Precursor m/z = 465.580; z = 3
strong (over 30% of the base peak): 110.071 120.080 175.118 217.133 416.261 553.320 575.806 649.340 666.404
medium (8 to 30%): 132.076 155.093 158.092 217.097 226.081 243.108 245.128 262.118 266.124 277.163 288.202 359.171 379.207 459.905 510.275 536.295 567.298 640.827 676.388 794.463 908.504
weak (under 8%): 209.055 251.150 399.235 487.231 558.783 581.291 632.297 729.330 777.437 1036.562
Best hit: PFNQNQLHQLR (prob. 0.99)
Modified residues: none
Monoisotopic mass: 1393.7215 Da
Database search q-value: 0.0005
Neutral mass: 1393.718 Da
Peptide ends: one end was not made by the enzyme
Stretches of unproven order: none
Matched peaks:
175.118 → y(1)
288.202 → y(2)
416.261 → y(3)
553.320 → y(4)
277.163 → y(4) 2+
666.404 → y(5)
794.463 → y(6)
908.504 → y(7)
1036.562 → y(8)
575.806 → y(9) 2+
649.340 → y(10) 2+
245.128 → b(2)
359.171 → b(3)
487.231 → b(4)
729.330 → b(6)
158.092 → y(1)-NH3
399.235 → y(3)-NH3
536.295 → y(4)-NH3
777.437 → y(6)-NH3
510.275 → y(8)-NH3 2+
567.298 → y(9)-NH3 2+
640.827 → y(10)-NH3 2+
217.133 → a(2)
459.905 → prec-NH3 3+
243.108 → int. NQ
251.150 → int. LH
262.118 → int. FN
266.124 → int. HQ
379.207 → int. QLH
110.071 → immonium H
120.080 → immonium F

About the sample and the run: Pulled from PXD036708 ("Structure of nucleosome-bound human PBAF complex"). This sample is of Homo sapiens origin. Structural study of the recombinant 13-subunit human PBAF chromatin remodeling complex bound to an in vitro acetylated nucleosome in the ADP-BeF3 state. Cross-linking mass spectrometry of the PBAF-nucleosome complex supported cryo-EM model building; the three runs are repeat injections of one cross-linked sample. Protease: trypsin. MS instrument: Q Exactive | fragmentation: HCD.